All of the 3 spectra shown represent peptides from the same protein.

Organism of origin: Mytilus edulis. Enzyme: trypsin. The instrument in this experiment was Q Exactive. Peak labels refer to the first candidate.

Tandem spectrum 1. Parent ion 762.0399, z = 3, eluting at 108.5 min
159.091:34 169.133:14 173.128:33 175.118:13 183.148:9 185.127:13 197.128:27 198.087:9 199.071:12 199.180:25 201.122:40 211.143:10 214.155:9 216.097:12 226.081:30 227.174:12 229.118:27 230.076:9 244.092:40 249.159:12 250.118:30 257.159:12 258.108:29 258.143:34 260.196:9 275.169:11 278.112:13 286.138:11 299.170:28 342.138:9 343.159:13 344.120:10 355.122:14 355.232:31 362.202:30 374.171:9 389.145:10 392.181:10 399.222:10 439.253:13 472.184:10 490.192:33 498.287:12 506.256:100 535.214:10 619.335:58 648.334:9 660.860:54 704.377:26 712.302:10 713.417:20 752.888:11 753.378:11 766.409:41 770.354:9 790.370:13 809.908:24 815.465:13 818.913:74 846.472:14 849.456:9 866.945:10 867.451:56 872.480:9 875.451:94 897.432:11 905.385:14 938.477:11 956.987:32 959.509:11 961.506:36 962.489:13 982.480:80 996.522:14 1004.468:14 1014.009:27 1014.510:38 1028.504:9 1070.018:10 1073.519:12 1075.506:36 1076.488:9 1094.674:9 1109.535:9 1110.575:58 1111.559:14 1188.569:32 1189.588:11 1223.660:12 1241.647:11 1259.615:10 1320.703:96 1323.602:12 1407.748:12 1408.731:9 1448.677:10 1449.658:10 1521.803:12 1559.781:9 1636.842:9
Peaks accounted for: y2 +QK = 275.169; y3 +S = 362.202; y5 +GS = 506.256; y6 +L = 619.335; y7 +F = 766.409; y8 +T = 867.451; y9 +D = 982.480; y10 +K = 1110.575; y11 +L = 1223.660; y12 +P = 1320.703; y12^2 = 660.860; y13 +S = 1407.748; y13^2 = 704.377; y14 +N = 1521.803; y15^2 +D = 818.913; y16^2 +L = 875.451; y17^2 +Y = 956.987; y18^2 +N = 1014.009; b3 +GAE = 258.108; b5 +NY = 535.214; y2-H2O = 257.159; y2-NH3 = 258.143; y14-NH3^2 = 752.888; y15-H2O^2 = 809.908; y16-NH3^2 = 866.945; y19-NH3^2 = 1070.018; b4-NH3 = 355.122; int PL-CO = 183.148; int SQ-H2O = 198.087; int LD-CO = 201.122; int PL = 211.143; int SQ = 216.097; int EN-H2O = 226.081; int LD = 229.118; int DN = 230.076; int EN = 244.092; int NY-CO = 250.118; int NY = 278.112; int LDN = 343.159; int YLD = 392.181; y18^2+i = 1014.510
Likeliest peptide: GAENYLDNSPLKDTFLGSSQK [99%]

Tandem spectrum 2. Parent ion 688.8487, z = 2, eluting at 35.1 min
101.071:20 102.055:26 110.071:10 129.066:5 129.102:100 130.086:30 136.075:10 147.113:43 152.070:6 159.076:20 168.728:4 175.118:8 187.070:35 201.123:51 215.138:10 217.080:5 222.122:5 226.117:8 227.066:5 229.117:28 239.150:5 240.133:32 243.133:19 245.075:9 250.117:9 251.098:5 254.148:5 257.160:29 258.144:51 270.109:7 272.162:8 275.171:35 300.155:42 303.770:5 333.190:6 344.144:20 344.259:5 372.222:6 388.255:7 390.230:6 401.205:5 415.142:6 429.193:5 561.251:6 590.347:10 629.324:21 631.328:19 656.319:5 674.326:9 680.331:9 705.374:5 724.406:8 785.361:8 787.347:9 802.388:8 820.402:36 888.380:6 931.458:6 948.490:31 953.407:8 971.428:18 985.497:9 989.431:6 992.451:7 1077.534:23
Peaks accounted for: y1 +K = 147.113; y2 +Q = 275.171; y3 +I = 388.255; y5 +TT = 590.347; y6 +D = 705.374; y7 +D = 820.402; y8 +K = 948.490; y9 +E = 1077.534; y11^2 +AL = 631.328; b2 +DA = 187.070; b3 +L = 300.155; b4 +E = 429.193; b7 +KDD = 787.347; b8 +T = 888.380; b9 +T = 989.431; y1-H2O = 129.102; y1-NH3 = 130.086; y2-H2O = 257.160; y2-NH3 = 258.144; y7-H2O = 802.388; y8-NH3 = 931.458; b9-H2O = 971.428; a2 = 159.076; a3 = 272.162; parent-NH3^2 = 680.331; int TI = 215.138; int DT = 217.080; int LE = 243.133; Imm-Q = 101.071; Imm-E = 102.055
Likeliest peptide: DALEKDDTTIQK [99%]

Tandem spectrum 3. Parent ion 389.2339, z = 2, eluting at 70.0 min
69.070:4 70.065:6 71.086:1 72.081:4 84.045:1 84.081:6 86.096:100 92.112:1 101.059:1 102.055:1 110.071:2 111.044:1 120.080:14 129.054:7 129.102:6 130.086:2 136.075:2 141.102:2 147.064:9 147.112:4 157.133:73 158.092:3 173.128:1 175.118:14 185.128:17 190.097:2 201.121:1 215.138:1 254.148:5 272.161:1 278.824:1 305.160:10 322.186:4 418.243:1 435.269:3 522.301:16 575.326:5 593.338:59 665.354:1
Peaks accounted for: y1 +R = 175.118; y2 +F = 322.186; y3 +L = 435.269; y4 +S = 522.301; y5 +A = 593.338; b2 +AI = 185.128; y1-NH3 = 158.092; y2-NH3 = 305.160; y3-NH3 = 418.243; y5-H2O = 575.326; a2 = 157.133; int SL-CO = 173.128; int SL = 201.121; int IAS-H2O = 254.148; int IAS = 272.161; Imm-L/I = 86.096; Imm-F = 120.080
Likeliest peptide: AIASLFR [99%]

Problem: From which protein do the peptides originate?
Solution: Cytochrome P450 (MEDL_14153, A0A8S3QR26).

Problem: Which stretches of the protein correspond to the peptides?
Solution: GAENYLDNSPLKDTFLGSSQK (94-114), AIASLFR (121-127), DALEKDDTTIQK (231-242).

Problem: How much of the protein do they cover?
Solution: Residues covered: 40; residues in the protein: 455; coverage: 9%.